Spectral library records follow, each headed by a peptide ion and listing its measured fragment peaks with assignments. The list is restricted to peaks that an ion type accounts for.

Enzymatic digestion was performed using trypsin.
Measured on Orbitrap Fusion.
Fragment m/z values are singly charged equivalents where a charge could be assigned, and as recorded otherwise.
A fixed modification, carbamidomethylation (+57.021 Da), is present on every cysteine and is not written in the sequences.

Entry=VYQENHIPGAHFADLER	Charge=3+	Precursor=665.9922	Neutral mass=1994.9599
   Peak m/z Rel. Int. %         Ion
===================================
    101.071          38  immonium Q
    110.072          52  immonium H
    120.081          24  immonium F
    136.075          53  immonium Y
    175.119          28          y1
    235.144          34          a2
    263.139           7          b2
    381.152           7 ENH internal
    391.198           7          b3
    417.244          13          y3
    444.225           8        y7++
    603.305          23          y5
    750.374          30          y6
    887.425           6          y7
   1112.544         100         y10
   1716.818          11     y15-NH3
Probability correct: 0.99

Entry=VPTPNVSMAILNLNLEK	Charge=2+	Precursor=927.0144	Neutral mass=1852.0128
   Peak m/z Rel. Int. %         Ion
===================================
    129.102          27      y1-H2O
    130.086          18      y1-NH3
    147.113          27          y1
    169.133          57          a2
    171.112          20 PT-CO internal
    181.098           7 PT-H2O internal
    197.128          75          b2
    199.108          34 PT internal
    200.138           6 LN-CO internal
    212.103         100 PN internal
    228.134          29 LN internal
    258.144          28      y2-H2O
    276.156          27          y2
    280.165           6      b3-H2O
    298.176          54          b3
    311.171          52 PNV internal
    389.241          23          y3
    398.201          22 PNVS internal
    503.283          35          y4
    509.270          17          b5
    529.243           8 PNVSM internal
    580.346          15          a6
    600.278          16 PNVSMA internal
    608.342           9          b6
    616.366          15          y5
    713.369          14      y6-NH3
    730.413          49          y6
    769.911           8   y14-NH3++
    819.944          12   y15-H2O++
    843.491          51          y7
    897.443          15          b9
    956.569          33          y8
   1010.529          32         b10
   1027.610          52          y9
   1158.643          34         y10
   1245.695          76         y11
   1344.743          26         y12
   1555.843          97         y14
   1853.007          80   precursor
Probability correct: 0.99